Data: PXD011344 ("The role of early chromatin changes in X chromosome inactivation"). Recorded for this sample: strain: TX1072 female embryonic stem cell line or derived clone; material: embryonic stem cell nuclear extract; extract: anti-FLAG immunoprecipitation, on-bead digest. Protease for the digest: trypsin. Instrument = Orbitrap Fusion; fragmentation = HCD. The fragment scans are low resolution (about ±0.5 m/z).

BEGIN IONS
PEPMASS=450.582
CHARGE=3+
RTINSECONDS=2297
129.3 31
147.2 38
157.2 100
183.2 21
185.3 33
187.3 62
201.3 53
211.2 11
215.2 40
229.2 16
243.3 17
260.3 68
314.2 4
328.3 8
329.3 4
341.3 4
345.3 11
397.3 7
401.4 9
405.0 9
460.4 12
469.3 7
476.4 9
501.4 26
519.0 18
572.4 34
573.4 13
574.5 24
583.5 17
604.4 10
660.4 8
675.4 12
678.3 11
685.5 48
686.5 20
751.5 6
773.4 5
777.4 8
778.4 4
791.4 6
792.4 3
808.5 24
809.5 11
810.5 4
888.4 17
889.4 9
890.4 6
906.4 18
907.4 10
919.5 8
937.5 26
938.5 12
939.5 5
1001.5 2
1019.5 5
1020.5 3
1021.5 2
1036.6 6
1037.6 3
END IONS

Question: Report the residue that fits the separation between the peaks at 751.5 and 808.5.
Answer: With a residue mass of 57.0, glycine (G) matches the gap of 57.0.

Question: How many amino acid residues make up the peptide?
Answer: 12 residues in total.

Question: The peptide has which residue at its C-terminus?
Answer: That is lysine (K).

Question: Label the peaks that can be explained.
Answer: y1+ = 147.2, y2+ = 260.3, y4+ = 476.4, y5+ = 604.4, y6+ = 751.5, y7+ = 808.5, y7++ = 405.0, y8+ = 937.5, y8++ = 469.3, y9+ = 1036.6, y9++ = 519.0, y10++ = 583.5, b2+ = 185.3, b3+ = 314.2, y2-NH3+ = 243.3, y8-H2O+ = 919.5, y8-H2O++ = 460.4, y10-H2O++ = 574.5, a2+ = 157.2, y7+ isotope = 809.5, y8+ isotope = 938.5, y9+ isotope = 1037.6

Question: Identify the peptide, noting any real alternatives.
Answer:
* ALEVEGFKTDIK 0.99

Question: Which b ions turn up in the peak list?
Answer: b2 and b3.

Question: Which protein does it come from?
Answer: Coiled-coil domain-containing protein 77 (Ccdc77, Q9CZH8), residues 414 to 425.

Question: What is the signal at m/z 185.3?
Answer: m/z 185.3, ion b2+, the first 2 residues (AL), charge 1+.

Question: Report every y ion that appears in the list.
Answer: y1, y2, y4, y5, y6, y7, y8, y9 and y10.